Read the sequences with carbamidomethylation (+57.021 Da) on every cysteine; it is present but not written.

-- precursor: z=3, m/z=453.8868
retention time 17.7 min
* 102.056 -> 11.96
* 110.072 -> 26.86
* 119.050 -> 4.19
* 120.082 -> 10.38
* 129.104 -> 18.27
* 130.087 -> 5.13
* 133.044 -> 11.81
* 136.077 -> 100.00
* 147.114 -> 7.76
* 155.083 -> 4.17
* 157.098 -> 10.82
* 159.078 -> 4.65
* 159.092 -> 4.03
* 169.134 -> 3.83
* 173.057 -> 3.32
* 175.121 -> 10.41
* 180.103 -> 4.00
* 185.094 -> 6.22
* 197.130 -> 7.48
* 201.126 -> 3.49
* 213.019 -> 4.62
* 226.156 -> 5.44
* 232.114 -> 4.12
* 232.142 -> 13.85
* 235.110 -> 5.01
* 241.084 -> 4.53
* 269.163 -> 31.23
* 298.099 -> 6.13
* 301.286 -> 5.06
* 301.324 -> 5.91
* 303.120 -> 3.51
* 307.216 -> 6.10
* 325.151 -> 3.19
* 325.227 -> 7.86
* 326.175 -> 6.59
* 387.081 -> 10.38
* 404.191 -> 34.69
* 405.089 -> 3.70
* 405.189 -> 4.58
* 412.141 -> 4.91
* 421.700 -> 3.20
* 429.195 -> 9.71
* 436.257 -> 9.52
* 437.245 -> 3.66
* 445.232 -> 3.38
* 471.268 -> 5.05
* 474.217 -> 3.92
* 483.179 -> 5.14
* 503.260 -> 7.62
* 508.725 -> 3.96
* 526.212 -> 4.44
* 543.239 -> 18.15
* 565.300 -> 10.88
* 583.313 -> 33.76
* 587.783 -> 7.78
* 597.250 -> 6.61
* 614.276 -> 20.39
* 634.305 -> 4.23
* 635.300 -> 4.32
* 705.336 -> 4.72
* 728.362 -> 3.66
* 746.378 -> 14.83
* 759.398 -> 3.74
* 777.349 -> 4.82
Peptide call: KPVEEYANCHL - 99%
PTMs: only the fixed ones; Molecular formula: C59H90N16O19S; Theoretical neutral mass: 1358.6289 Da; Mass error: +7.1 ppm; Cleavages seen: 7 of 10; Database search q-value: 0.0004; Protein match: Serotransferrin (TF, P02787); Protein positions: 588-598; Termini: one end was not made by the enzyme
Matched peaks:
- 269.163: y2 +HL
- 429.195: y3 +C
- 543.239: y4 +N
- 614.276: y5 +A
- 226.156: b2 +KP
- 325.227: b3 +V
- 583.313: b5 +EE
- 746.378: b6 +Y
- 526.212: y4-NH3
- 597.250: y5-NH3
- 307.216: b3-H2O
- 436.257: b4-H2O
- 437.245: b4-NH3
- 565.300: b5-H2O
- 728.362: b6-H2O
- 169.134: int. PV-CO
- 197.130: int. PV
- 235.110: int. YA
- 298.099: int. CH
- 326.175: int. PVE
- 412.141: int. NCH
- 483.179: int. ANCH
- 102.056: imm. E
- 110.072: imm. H
- 133.044: imm. C(cam)
- 136.077: imm. Y

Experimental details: Sample organism: Homo sapiens. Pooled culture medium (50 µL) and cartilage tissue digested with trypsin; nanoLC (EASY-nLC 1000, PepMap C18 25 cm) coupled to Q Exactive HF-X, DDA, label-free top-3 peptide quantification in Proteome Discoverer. Sample details: material: explant culture medium; clinical group: normal (Collins grade 0-1); treatment: mechanical injury + TNF-alpha/IL-6/sIL-6R; dose: 60% strain impact; 25 ng/mL TNF-alpha + 50 ng/mL IL-6 + 250 ng/mL sIL-6R; time: pooled medium days 3-21; medium: low-glucose phenol red-free DMEM. Protease used: trypsin. Which instrument and fragmentation? Q Exactive HF-X and HCD.